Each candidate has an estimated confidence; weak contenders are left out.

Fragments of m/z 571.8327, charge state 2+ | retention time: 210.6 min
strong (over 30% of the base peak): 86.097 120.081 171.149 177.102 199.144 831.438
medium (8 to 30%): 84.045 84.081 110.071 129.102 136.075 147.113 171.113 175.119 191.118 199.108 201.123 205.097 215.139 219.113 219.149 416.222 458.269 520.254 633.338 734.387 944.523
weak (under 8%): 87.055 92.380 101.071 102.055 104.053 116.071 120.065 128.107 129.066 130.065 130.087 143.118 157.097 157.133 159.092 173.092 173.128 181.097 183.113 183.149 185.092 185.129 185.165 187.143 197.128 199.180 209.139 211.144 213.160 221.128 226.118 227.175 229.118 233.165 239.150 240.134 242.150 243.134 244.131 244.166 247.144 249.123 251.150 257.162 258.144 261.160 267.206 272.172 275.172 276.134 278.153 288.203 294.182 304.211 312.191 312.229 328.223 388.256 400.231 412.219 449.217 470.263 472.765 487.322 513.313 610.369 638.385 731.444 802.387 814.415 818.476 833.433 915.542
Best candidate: VVLPTLAC[Carboxymethyl]LR
P(correct): 99%
Modified residues: carboxymethylation on C8; Chemical formula: C51H91N13O14S; Theoretical neutral mass: 1141.6529 Da; Precursor error: -1.8 ppm; Matched intensity: 37%; Bonds covered: 8 of 9; Source protein: 1-phosphatidylinositol 4,5-bisphosphate phosphodiesterase (PLCB1, U3EKX0); Position in protein: 737-746; Taxon: Callithrix jacchus; Observed mass: 1141.651 Da
Fragment ions: 86.097 [imm L/I]; 171.149 [a2]; 175.119 [y1]; 199.144 [b2]; 288.203 [y2]; 294.182 [internal-LPT-H2O]; 312.191 [internal-LPT]; 312.229 [b3]; 416.222 [y7++]; 449.217 [y3]; 472.765 [y8++]; 520.254 [y4]; 633.338 [y5]; 734.387 [y6]; 814.415 [y7-NH3]; 831.438 [y7]; 944.523 [y8]

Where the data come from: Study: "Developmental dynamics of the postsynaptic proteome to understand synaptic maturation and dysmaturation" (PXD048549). The study's record names Callithrix jacchus and Mus musculus. Sample conditions: health: normal; time: adult; extract: postsynaptic density fraction. Digest: trypsin. The instrument in this experiment was Q Exactive HF-X; ions were fragmented by HCD.